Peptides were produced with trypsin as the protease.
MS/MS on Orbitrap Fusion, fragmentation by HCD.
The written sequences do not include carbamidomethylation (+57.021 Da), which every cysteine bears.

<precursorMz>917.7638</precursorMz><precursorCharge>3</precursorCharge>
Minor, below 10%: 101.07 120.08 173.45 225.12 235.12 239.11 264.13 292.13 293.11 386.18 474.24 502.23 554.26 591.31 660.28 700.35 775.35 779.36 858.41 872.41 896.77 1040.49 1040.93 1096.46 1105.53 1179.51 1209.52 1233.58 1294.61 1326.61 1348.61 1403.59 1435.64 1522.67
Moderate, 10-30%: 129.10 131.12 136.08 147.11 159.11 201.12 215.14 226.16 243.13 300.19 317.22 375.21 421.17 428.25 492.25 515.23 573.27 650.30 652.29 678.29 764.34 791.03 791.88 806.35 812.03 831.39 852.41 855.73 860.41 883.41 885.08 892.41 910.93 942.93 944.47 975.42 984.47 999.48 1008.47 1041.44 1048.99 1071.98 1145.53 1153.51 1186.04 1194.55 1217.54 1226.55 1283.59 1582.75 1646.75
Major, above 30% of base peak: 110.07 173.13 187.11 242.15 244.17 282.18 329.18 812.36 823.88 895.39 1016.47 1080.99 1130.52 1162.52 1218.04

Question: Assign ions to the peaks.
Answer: 101.07 Imm-Q, 110.07 Imm-H, 120.08 Imm-F, 129.10 y1-18, 136.08 Imm-Y, 147.11 y1, 159.11 a2, 173.13 internal SI-28, 187.11 b2, 201.12 internal SI, 226.16 y2-18, 235.12 internal HP, 239.11 internal TH, 242.15 internal IQ, 244.17 y2, 264.13 internal QY-28, 282.18 b3-18, 292.13 internal QY, 293.11 internal YE, 300.19 b3, 329.18 internal SIQ, 375.21 y3, 386.18 internal FTH, 421.17 internal QYE, 428.25 b4, 492.25 internal SIQY, 502.23 internal PFEQ, 515.23 internal EFTH, 573.27 y9^2+, 591.31 b5, 650.30 y5, 700.35 y6-64, 764.34 y6, 775.35 y12^2+, 791.88 y13-64^2+, 823.88 y13^2+, 831.39 y7-64, 855.73 y20^3+, 860.41 y14-64^2+, 872.41 b14^2+, 883.41 y14-18^2+, 892.41 y14^2+, 895.39 y7, 910.93 y15-64^2+, 942.93 y15^2+, 944.47 y8-64, 984.47 y16-64^2+, 1008.47 y8, 1016.47 y16^2+, 1048.99 y17-64^2+, 1071.98 y17-18^2+, 1080.99 y17^2+, 1105.53 b9, 1130.52 y18-64^2+, 1145.53 y9, 1153.51 y18-18^2+, 1162.52 y18^2+, 1194.55 y19-64^2+, 1217.54 y19-18^2+, 1218.04 y19-17^2+, 1226.55 y19^2+, 1294.61 y21-64^2+, 1326.61 y21^2+, 1582.75 y13-64, 1646.75 y13

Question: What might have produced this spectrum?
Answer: VSIQYEFTHPFEQHLMNM[Oxidation]QMPK (0.90); VSIQYEFTHPFEQHLMNMQM[Oxidation]PK (0.10)
The peaks do not settle the modification site.
Probably mixed in: ELASSDAYFSIGDGFEK (2+, m/z 918.42): 243.13 b2, 652.29 y6, 852.41 y8, 999.48 y9, 1233.58 y11, 1348.61 y12, 1435.64 y13, 1522.67 y14